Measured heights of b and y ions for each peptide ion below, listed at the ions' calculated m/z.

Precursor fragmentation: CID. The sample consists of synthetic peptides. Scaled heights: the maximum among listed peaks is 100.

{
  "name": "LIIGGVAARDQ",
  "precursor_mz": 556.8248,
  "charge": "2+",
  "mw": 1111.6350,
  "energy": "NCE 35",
  "peaks": [[227.175,35,"b2"],[262.103,7,"y2"],[340.259,9,"b3"],[387.199,2,"y8++"],[397.281,9,"b4"],[418.204,22,"y3"],[426.277,10,"b9++"],[443.741,65,"y9++"],[454.302,8,"b5"],[483.790,5,"b10++"],[489.242,37,"y4"],[500.283,16,"y10++"],[560.279,4,"y5"],[624.408,21,"b7"],[659.347,14,"y6"],[695.445,19,"b8"],[716.369,28,"y7"],[773.390,67,"y8"],[851.546,18,"b9"],[886.474,100,"y9"],[966.573,10,"b10"],[999.558,2,"y10"]]
}

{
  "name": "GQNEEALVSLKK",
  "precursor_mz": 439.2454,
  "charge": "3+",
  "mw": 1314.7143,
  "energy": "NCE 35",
  "peaks": [[186.087,12,"b2"],[238.166,2,"y4++"],[287.700,4,"y5++"],[344.242,2,"y6++"],[379.760,3,"y7++"],[388.292,2,"y3"],[444.282,3,"y8++"],[475.324,12,"y4"],[508.803,10,"y9++"],[558.215,3,"b5"],[565.824,100,"y10++"],[574.392,6,"y5"],[585.312,2,"b11++"],[629.253,1,"b6"],[742.337,1,"b7"]]
}

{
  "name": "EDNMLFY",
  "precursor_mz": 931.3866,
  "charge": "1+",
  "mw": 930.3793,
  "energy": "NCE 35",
  "peaks": [[359.120,5,"b3"],[490.160,3,"b4"],[573.274,4,"y4"],[603.244,24,"b5"],[687.317,2,"y5"],[750.313,100,"b6"]]
}

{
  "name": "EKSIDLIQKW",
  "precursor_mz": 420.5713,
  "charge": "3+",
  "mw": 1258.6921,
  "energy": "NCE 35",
  "peaks": [[129.576,5,"b2++"],[173.092,8,"b3++"],[205.097,52,"y1"],[231.129,11,"y3++"],[287.671,23,"y4++"],[333.192,9,"y2"],[344.213,21,"y5++"],[345.177,5,"b3"],[400.232,30,"b7++"],[401.727,74,"y6++"],[458.261,2,"b4"],[461.251,100,"y3"],[464.261,3,"b8++"],[501.785,3,"y8++"],[528.308,42,"b9++"],[565.832,5,"y9++"],[573.288,61,"b5"],[574.335,30,"y4"],[686.372,11,"b6"],[687.419,6,"y5"]]
}

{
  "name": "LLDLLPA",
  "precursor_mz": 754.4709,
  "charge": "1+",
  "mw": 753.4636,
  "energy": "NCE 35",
  "peaks": [[342.202,8,"b3"],[455.286,20,"b4"],[568.370,100,"b5"],[641.387,4,"y6"],[665.423,2,"b6"]]
}

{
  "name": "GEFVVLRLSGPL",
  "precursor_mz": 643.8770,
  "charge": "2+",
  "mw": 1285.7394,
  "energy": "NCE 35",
  "peaks": [[229.155,13,"y2"],[286.176,36,"y3"],[334.140,5,"b3"],[373.208,9,"y4"],[401.235,2,"b7++"],[427.777,1,"y8++"],[433.208,8,"b4"],[457.777,2,"b8++"],[477.311,2,"y9++"],[486.292,12,"y5"],[501.293,4,"b9++"],[529.803,11,"b10++"],[532.277,12,"b5"],[550.845,6,"y10++"],[578.330,42,"b11++"],[615.366,19,"y11++"],[755.477,21,"y7"],[801.462,15,"b7"],[854.546,18,"y8"],[914.546,26,"b8"],[953.614,5,"y9"],[1001.578,100,"b9"],[1058.599,17,"b10"],[1155.652,1,"b11"]]
}

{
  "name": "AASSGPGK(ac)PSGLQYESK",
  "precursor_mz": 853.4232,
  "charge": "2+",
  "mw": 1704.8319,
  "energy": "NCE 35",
  "peaks": [[526.251,4,"y4"],[654.309,4,"y5"],[666.843,17,"y12++"],[695.354,9,"y13++"],[698.347,19,"b8"],[738.870,6,"y14++"],[782.386,9,"y15++"],[824.415,3,"y7"],[882.432,1,"b10"],[1008.500,100,"y9"],[1052.537,2,"b12"],[1178.605,2,"y10"],[1180.596,3,"b13"],[1332.679,5,"y12"],[1343.659,2,"b14"],[1389.701,1,"y13"],[1472.702,3,"b15"],[1559.734,1,"b16"]]
}

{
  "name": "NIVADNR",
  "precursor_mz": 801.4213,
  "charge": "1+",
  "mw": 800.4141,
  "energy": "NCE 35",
  "peaks": [[228.134,1,"b2"],[289.162,100,"y2"],[327.203,10,"b3"],[398.240,5,"b4"],[404.189,6,"y3"],[475.226,4,"y4"],[513.267,5,"b5"],[574.294,5,"y5"],[627.310,4,"b6"],[687.378,7,"y6"]]
}

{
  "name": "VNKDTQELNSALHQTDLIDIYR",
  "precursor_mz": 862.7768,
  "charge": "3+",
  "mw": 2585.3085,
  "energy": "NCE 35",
  "peaks": [[338.182,5,"y2"],[340.192,1,"y5++"],[342.214,3,"b3"],[451.266,29,"y3"],[457.241,9,"b4"],[504.772,2,"y8++"],[521.762,2,"b9++"],[558.288,3,"b5"],[565.278,2,"b10++"],[566.293,15,"y4"],[568.801,3,"y9++"],[600.796,2,"b11++"],[637.330,23,"y10++"],[657.338,1,"b12++"],[679.377,9,"y5"],[686.347,6,"b6"],[693.872,9,"y11++"],[725.868,20,"b13++"],[729.391,9,"y12++"],[772.907,13,"y13++"],[789.897,25,"b14++"],[792.461,34,"y6"],[815.389,7,"b7"],[829.928,63,"y14++"],[840.421,21,"b15++"],[886.471,25,"y15++"],[897.935,8,"b16++"],[907.488,16,"y7"],[928.473,7,"b8"],[950.992,26,"y16++"],[954.477,8,"b17++"],[1008.536,42,"y8"],[1011.019,9,"b18++"],[1015.021,13,"y17++"],[1042.516,6,"b9"],[1065.545,43,"y18++"],[1068.532,32,"b19++"],[1123.058,100,"y19++"],[1125.074,8,"b20++"],[1129.548,3,"b10"],[1136.595,34,"y9"],[1187.106,30,"y20++"],[1200.585,5,"b11"],[1206.606,6,"b21++"],[1244.127,1,"y21++"],[1273.654,20,"y10"],[1313.670,12,"b12"],[1386.738,5,"y11"],[1450.729,3,"b13"],[1457.775,2,"y12"],[1578.787,1,"b14"],[1658.850,2,"y14"],[1679.835,2,"b15"],[1794.862,2,"b16"]]
}

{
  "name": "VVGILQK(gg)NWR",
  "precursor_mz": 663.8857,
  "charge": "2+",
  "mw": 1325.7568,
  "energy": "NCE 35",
  "peaks": [[199.144,4,"b2"],[256.166,16,"b3"],[361.198,13,"y2"],[369.250,14,"b4"],[423.222,4,"y5++"],[475.241,30,"y3"],[479.764,25,"y6++"],[482.334,11,"b5"],[483.790,2,"b8++"],[536.307,10,"y7++"],[564.817,100,"y8++"],[610.392,11,"b6"],[614.352,15,"y9++"],[717.379,36,"y4"],[845.438,60,"y5"],[852.530,16,"b7"],[958.522,75,"y6"],[966.573,8,"b8"],[1071.606,2,"y7"],[1128.627,21,"y8"],[1152.652,7,"b9"]]
}

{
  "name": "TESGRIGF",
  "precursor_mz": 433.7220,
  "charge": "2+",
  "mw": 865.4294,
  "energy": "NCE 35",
  "peaks": [[166.086,4,"y1"],[223.108,3,"y2"],[231.098,44,"b2"],[318.130,3,"b3"],[318.677,2,"y6++"],[336.192,2,"y3"],[351.182,2,"b7++"],[531.252,2,"b5"],[549.314,7,"y5"],[636.346,100,"y6"],[644.336,3,"b6"],[701.358,3,"b7"]]
}

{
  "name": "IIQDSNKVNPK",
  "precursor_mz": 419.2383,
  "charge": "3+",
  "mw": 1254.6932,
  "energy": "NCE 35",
  "peaks": [[147.113,3,"y1"],[227.175,18,"b2"],[229.142,2,"y4++"],[244.166,9,"y2"],[293.190,1,"y5++"],[350.211,4,"y6++"],[355.234,4,"b3"],[358.208,8,"y3"],[393.727,20,"y7++"],[400.219,52,"b7++"],[449.753,5,"b8++"],[451.241,8,"y8++"],[457.277,14,"y4"],[470.261,8,"b4"],[506.775,100,"b9++"],[515.270,62,"y9++"],[555.301,4,"b10++"],[557.293,3,"b5"],[571.812,72,"y10++"],[786.447,1,"y7"]]
}

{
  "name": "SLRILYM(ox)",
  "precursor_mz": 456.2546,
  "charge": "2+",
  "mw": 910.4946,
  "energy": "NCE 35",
  "peaks": [[166.053,26,"y1"],[201.123,12,"b2"],[329.117,92,"y2"],[356.197,2,"y5++"],[357.224,12,"b3"],[373.732,3,"b6++"],[412.739,1,"y6++"],[442.201,8,"y3"],[470.309,8,"b4"],[555.285,9,"y4"],[583.393,100,"b5"],[711.386,26,"y5"],[746.456,59,"b6"]]
}

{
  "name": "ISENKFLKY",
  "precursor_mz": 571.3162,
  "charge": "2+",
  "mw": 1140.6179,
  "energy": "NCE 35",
  "peaks": [[182.081,5,"y1"],[201.123,9,"b2"],[310.176,29,"y2"],[330.166,2,"b3"],[406.737,7,"y6++"],[423.260,7,"y3"],[444.209,4,"b4"],[471.258,20,"y7++"],[480.779,49,"b8++"],[514.774,90,"y8++"],[698.424,8,"y5"],[719.372,27,"b6"],[812.466,21,"y6"],[832.456,100,"b7"],[941.509,20,"y7"],[960.551,9,"b8"],[1028.541,17,"y8"]]
}